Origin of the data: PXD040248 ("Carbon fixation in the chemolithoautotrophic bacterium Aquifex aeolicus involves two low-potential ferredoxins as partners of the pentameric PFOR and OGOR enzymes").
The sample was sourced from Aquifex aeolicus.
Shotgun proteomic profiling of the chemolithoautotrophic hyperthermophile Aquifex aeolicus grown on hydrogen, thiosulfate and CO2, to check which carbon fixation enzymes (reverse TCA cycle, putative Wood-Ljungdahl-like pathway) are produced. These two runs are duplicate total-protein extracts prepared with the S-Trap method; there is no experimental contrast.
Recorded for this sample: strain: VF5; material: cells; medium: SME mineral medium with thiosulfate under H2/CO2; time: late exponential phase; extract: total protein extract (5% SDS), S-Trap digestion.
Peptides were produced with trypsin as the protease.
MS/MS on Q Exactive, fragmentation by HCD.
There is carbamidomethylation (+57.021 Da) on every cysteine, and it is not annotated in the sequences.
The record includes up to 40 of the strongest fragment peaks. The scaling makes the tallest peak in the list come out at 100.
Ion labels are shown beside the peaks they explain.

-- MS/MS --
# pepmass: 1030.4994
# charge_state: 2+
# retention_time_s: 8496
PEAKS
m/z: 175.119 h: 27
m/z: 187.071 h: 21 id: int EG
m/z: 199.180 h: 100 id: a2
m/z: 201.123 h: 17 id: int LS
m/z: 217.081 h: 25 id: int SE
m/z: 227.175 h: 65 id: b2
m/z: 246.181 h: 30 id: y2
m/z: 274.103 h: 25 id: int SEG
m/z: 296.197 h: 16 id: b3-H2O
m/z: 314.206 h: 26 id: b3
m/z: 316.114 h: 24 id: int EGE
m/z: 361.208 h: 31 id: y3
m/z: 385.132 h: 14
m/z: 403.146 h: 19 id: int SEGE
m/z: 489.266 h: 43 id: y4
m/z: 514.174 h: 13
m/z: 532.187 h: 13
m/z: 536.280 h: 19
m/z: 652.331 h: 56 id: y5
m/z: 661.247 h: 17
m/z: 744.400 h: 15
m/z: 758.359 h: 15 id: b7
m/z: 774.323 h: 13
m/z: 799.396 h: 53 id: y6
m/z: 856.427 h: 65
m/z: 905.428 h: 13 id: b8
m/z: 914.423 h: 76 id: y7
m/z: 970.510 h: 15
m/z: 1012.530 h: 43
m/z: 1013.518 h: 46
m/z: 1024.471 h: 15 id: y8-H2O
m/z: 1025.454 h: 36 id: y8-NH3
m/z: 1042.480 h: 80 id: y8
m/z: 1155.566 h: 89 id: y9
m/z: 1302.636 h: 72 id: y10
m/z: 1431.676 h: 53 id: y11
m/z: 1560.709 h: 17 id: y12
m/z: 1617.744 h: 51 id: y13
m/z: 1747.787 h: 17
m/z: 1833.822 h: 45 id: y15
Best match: ILSEGEEFLQDFYQDVK, confident
Modifications: none
Calculated mass: 2058.9786 Da
Precursor error: +2.7 ppm
Intensity explained: 78%
Bonds covered: 14 of 16
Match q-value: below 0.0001
Order not shown by the fragments: V16-K17